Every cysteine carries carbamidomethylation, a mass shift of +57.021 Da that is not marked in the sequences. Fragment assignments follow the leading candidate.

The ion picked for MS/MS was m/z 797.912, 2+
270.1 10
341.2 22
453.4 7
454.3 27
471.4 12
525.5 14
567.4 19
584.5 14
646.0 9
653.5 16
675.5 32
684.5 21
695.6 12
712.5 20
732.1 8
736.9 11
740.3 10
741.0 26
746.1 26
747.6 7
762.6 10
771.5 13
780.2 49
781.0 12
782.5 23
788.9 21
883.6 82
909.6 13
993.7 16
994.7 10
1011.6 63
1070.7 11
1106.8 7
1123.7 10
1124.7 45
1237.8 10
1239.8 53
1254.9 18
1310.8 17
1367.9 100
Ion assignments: 341.2 -> y3, 453.4 -> b5-18, 454.3 -> y4 or b5-17, 471.4 -> b5, 525.5 -> y5, 567.4 -> b6-17, 584.5 -> b6, 653.5 -> y6, 675.5 -> y13-18^2, 684.5 -> y13^2 or a7, 712.5 -> b7, 732.1 -> y14-18^2, 741.0 -> y14^2, 782.5 -> y7, 788.9 -> parent-18^2, 883.6 -> y8, 1011.6 -> y9, 1070.7 -> b10, 1106.8 -> y10-18, 1123.7 -> b11-18, 1124.7 -> y10, 1237.8 -> b12-17, 1239.8 -> y11, 1254.9 -> b12, 1310.8 -> y12, 1367.9 -> y13
Candidate sequences:
1. NIGADLQTEQALADK(+8.01)	99%
Intensity explained: 77% | Backbone bonds with an ion: 11 of 14 | Protein: Flotillin-like protein FloA (floA, A6QHB6) | Residues: 228-242 | Organism: Staphylococcus aureus | Residues the ladder does not order: A11-L12, A13-K15

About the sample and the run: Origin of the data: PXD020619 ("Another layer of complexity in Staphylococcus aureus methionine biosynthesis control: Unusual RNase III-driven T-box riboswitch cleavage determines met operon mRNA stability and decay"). The sample material stems from Staphylococcus aureus subsp. aureus str. Newman. Proteolytic enzyme: trypsin. Fragmentation technique: CID. Expect fragment mass errors of up to 0.5 m/z.